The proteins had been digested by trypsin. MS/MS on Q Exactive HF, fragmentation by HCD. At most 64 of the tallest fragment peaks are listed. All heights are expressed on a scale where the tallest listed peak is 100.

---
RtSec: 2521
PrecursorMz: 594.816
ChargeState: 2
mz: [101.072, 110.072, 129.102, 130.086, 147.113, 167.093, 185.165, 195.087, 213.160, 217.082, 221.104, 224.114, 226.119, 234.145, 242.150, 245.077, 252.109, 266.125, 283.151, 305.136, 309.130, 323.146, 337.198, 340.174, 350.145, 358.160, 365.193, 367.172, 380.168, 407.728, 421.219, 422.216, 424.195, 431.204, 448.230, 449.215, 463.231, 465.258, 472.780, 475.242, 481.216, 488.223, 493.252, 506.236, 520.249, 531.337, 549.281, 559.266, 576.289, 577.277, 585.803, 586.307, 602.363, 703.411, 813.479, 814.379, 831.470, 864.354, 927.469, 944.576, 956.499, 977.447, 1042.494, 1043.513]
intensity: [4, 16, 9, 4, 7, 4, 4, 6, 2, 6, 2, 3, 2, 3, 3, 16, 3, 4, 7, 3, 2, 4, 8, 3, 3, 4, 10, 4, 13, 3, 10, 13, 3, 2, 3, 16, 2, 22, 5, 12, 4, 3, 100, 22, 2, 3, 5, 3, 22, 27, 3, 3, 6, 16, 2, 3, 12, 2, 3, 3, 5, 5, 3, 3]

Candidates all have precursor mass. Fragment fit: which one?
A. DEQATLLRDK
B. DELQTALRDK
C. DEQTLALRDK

The peptide is DELQTALRDK (B). Counting the matched b and y ions gives 3 for A, 7 for B and 4 for C.

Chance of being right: 99%
Peaks accounted for:
ion	m/z
Q immonium	101.07
y1-H2O	129.10
y1-NH3	130.09
y1	147.11
a2	217.08
b2	245.08
b3	358.16
y7-NH3²⁺	407.73
y8²⁺	472.78
prec-NH3²⁺	586.31
y5	602.36
y6	703.41
y7	831.47